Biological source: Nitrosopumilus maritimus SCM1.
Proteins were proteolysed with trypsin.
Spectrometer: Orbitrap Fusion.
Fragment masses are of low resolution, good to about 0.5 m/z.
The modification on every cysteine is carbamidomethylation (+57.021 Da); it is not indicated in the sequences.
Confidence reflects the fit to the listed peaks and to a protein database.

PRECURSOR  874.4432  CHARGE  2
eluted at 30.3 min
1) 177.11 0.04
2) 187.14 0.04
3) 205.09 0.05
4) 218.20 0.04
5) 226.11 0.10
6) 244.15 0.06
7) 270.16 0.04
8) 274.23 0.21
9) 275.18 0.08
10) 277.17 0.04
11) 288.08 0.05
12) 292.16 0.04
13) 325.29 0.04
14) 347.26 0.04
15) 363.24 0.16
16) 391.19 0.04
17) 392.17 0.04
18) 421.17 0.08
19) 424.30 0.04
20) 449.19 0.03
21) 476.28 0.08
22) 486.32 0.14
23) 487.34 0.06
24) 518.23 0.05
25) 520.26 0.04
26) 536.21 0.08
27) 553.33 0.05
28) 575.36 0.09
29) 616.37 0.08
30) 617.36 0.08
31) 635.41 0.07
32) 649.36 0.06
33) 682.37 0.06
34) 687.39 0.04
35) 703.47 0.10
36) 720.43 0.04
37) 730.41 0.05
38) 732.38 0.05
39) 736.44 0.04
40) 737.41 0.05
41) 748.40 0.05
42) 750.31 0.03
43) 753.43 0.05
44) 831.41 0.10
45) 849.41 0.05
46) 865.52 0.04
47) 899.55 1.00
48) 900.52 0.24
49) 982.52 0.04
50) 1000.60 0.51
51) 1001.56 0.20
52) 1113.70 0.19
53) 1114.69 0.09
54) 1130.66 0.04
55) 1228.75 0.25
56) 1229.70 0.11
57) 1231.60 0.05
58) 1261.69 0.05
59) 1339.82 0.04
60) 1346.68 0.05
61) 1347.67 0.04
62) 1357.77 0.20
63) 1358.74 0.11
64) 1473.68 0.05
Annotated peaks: y8 (899.55), y9 (1000.60), y11 (1228.75), y8 13C (900.52), y12 (1357.77), y9 13C (1001.56), y10 (1113.70), a4 (363.24), y11 13C (1229.70), y12 13C (1358.74), b3-H2O (226.11), b8-H2O (831.41), y6 (703.47), y10 13C (1114.69), y5 (575.36), y4 (476.28), b6 (635.41), b3 (244.15), b8 (849.41), b7-H2O (730.41), b7 (748.40), b2 (187.14), y9-H2O (982.52), y2 (218.20), y12-H2O (1339.82), b5 (520.26), y3 (347.26), a7 (720.43), p-H2O^2 (865.52), b4 (391.19)
Ranked matches:
* VSGFEDLTPVQVEEAK, probability 0.99
Mods: none | Elemental formula: C77H122N18O28 | Calculated monoisotopic mass: 1746.8676 Da | Error: +2.4 ppm | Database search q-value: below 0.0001 | Species: Nitrosopumilus maritimus | Observed mass: 1746.872 Da | Stretches of unproven order: V1-S2, P9-V10, A15-K16